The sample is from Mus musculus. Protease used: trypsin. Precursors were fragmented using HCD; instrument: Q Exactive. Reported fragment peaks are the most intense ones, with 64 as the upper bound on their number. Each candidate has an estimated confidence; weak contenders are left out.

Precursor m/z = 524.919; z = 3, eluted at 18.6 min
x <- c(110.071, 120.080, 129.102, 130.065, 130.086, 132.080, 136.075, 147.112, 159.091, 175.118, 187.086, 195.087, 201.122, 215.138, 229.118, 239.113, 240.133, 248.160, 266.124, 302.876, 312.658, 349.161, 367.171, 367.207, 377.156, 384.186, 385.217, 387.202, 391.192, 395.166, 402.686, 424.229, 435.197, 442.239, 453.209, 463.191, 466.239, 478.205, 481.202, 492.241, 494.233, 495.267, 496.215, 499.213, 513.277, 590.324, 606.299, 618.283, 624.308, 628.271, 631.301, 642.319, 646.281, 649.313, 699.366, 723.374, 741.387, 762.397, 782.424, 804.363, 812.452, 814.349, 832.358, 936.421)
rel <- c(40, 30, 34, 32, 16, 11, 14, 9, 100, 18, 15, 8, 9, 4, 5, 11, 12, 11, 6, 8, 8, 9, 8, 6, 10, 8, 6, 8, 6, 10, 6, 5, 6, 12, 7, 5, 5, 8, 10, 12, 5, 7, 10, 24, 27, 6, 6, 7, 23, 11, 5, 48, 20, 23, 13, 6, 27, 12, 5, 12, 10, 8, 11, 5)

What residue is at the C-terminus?
Lysine, K.

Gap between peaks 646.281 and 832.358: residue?
The peaks are 186.077 apart, matching tryptophan (W) with residue mass 186.079.

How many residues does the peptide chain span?
Residues: 14.

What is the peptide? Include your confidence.
- [Gln->pyro-Glu]-QKGSDFWVEAGHTK [high]

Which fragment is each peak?
  110.071 imm. H
  120.080 imm. F
  129.102 y_1-H2O
  130.086 y_1-NH3
  147.112 y_1
  159.091 imm. W
  195.087 int(GH)
  201.122 int(VE-CO)
  229.118 int(VE)
  239.113 int(HT)
  240.133 b_2
  248.160 y_2
  266.124 int(AGH)
  312.658 y_6-H2O 2+
  367.171 int(AGHT)
  367.207 y_3-H2O
  384.186 b_4
  385.217 y_3
  395.166 int(EAGH)
  424.229 y_4-H2O
  442.239 y_4
  481.202 b_5-H2O
  495.267 y_5-H2O
  499.213 b_5
  513.277 y_5
  618.283 a_6
  624.308 y_6-H2O
  628.271 b_6-H2O
  642.319 y_6
  646.281 b_6
  723.374 y_7-H2O
  741.387 y_7
  804.363 a_7
  814.349 b_7-H2O
  832.358 b_7

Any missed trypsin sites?
1, after K2.

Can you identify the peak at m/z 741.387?
m/z 741.387 is labelled y_7, which refers to the last 7 residues (VEAGHTK), charge 1+.

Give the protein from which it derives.
Titin (Ttn, A2ASS6), residues 30375 to 30388.